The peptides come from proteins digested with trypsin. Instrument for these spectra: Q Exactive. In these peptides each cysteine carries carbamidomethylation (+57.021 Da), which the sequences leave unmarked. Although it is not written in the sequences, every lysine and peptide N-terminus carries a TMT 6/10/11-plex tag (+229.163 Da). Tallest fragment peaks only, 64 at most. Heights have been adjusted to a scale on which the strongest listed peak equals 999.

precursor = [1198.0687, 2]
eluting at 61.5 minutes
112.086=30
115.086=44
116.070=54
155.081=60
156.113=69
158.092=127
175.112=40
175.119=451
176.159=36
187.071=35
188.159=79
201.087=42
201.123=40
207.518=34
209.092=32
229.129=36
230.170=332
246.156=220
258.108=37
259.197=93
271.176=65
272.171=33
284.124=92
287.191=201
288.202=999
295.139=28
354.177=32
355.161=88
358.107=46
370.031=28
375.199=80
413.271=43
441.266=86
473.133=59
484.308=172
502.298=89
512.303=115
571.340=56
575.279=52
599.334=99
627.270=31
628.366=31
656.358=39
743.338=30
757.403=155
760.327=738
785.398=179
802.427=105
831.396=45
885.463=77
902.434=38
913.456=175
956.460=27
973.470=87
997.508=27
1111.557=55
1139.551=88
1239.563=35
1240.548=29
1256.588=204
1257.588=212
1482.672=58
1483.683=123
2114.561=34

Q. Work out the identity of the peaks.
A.
- y1 +R, 175.119
- y2 +A, 246.156
- y3 +E, 375.199
- y5 +AE, 575.279
- y9, 831.396
- y10 +A, 902.434
- y11 +A, 973.470
- y14 +PGE, 1256.588
- y16 +PE, 1482.672
- b1 +G, 287.191
- b3 +PG, 441.266
- b4 +A, 512.303
- b5 +S, 599.334
- b6 +G, 656.358
- b7 +E, 785.398
- b8 +Q, 913.456
- b10 +PE, 1139.551
- y1-17, 158.092
- y2-17, 229.129
- y8-17, 743.338
- y14-17, 1239.563
- a1, 259.197
- a3, 413.271
- a4, 484.308
- a5, 571.340
- a6, 628.366
- a7, 757.403
- a8, 885.463
- a10, 1111.557
- int(GEA), 258.108
- int(EPG), 284.124
- int(EQP), 355.161
- R-17 immonium, 112.086
- whole tag, 230.170
- y14 13C, 1257.588

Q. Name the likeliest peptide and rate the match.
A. GPGASGEQPEPGEAAAGGAAEEAR (confidence 0.99)

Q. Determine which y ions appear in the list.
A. y1, y2, y3, y5, y9, y10, y11, y14 and y16.

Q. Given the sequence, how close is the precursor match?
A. Calc. m/z 1198.0698, error -0.9 ppm.

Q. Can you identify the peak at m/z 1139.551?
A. mz=1139.551; ion=b10; description=the first 10 residues (GPGASGEQPE), charge 1+